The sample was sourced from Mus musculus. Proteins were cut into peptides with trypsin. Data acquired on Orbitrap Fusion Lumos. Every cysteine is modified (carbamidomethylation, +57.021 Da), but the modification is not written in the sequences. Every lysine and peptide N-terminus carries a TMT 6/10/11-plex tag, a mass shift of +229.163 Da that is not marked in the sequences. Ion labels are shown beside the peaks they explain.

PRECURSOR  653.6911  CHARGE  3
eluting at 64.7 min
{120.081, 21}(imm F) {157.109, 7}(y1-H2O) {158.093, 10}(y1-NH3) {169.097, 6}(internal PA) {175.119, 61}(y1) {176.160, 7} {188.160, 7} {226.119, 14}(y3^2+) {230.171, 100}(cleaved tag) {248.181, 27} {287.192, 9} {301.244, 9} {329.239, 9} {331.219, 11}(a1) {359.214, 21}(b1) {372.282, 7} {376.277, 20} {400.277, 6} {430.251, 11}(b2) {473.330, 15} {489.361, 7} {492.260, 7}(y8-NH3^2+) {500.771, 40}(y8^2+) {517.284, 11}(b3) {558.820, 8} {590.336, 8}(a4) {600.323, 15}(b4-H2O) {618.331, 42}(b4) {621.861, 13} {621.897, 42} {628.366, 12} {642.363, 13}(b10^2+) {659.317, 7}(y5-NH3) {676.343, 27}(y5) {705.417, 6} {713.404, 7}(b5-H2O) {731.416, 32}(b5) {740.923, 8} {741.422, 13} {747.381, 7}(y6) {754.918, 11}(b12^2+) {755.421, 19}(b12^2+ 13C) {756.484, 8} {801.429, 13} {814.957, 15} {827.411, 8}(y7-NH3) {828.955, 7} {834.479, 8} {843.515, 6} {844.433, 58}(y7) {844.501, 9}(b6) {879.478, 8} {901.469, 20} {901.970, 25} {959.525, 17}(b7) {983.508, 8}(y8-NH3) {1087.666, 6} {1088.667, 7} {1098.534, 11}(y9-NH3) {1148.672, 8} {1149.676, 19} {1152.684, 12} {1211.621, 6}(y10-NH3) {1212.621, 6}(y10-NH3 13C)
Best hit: EASTLIDRPAPQFER, probability 0.99
Formula: C83[13C]4H140N23[15N]O27
Calculated monoisotopic mass: 1958.0424 Da
Matched intensity: 62%
Backbone bonds with an ion: 12 of 14
Organism: Mus musculus
Precursor neutral mass: 1958.051 Da